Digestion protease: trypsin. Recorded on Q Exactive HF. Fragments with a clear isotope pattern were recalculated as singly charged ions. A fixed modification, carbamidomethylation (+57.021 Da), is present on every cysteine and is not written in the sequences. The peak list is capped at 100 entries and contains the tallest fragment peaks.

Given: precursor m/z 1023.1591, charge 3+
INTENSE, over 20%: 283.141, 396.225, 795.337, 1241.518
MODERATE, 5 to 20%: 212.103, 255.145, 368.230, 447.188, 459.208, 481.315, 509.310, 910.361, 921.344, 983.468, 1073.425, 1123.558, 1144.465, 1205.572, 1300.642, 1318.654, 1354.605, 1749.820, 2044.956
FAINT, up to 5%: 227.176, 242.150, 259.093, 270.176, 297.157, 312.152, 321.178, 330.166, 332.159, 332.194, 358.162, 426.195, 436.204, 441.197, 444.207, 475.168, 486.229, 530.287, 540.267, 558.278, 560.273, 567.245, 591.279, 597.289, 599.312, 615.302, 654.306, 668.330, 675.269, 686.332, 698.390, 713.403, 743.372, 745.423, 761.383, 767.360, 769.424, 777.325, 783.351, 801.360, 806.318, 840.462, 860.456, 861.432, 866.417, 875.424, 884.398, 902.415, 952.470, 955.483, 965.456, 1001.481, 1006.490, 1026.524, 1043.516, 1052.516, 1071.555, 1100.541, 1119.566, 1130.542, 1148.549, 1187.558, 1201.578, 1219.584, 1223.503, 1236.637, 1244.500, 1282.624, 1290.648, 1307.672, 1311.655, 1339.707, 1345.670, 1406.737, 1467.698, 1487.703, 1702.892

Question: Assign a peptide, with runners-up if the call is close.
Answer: {"SLEEVGADTVFGIPGGAILPAYDPMMDSSK": "99%"}

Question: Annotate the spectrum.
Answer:
- int. PGG, 212.103
- int. IL, 227.176
- int. GAI, 242.150
- int. EE, 259.093
- int. PGGA, 283.141
- b3-H2O, 312.152
- y3, 321.178
- b3, 330.166
- int. PAY, 332.159
- int. EEV, 358.162
- int. PGGAI, 396.225
- y4, 436.204
- b4-H2O, 441.197
- int. PAYD, 447.188
- b4, 459.208
- int. DPMM, 475.168
- int. PGGAIL, 509.310
- b5-H2O, 540.267
- b5, 558.278
- y5, 567.245
- b6-H2O, 597.289
- b6, 615.302
- b7-H2O, 668.330
- b7, 686.332
- y7-H2O, 777.325
- b8-H2O, 783.351
- y7, 795.337
- b8, 801.360
- y17-H2O++, 866.417
- b9-H2O, 884.398
- b9, 902.415
- y8, 910.361
- b10-H2O, 983.468
- b10, 1001.481
- y9, 1073.425
- b11-H2O, 1130.542
- y10, 1144.465
- b11, 1148.549
- b12-H2O, 1187.558
- b12, 1205.572
- y11-H2O, 1223.503
- y11, 1241.518
- b13-H2O, 1300.642
- b13, 1318.654
- y12, 1354.605
- y13, 1467.698
- y17, 1749.820

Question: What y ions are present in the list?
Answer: y3, y4, y5, y7, y8, y9, y10, y11, y12, y13 and y17.

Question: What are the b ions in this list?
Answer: b3, b4, b5, b6, b7, b8, b9, b10, b11, b12 and b13.

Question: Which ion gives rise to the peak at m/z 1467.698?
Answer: m/z 1467.698 is y13: the last 13 residues (ILPAYDPMMDSSK), charge 1+.

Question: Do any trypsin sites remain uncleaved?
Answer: No missed sites.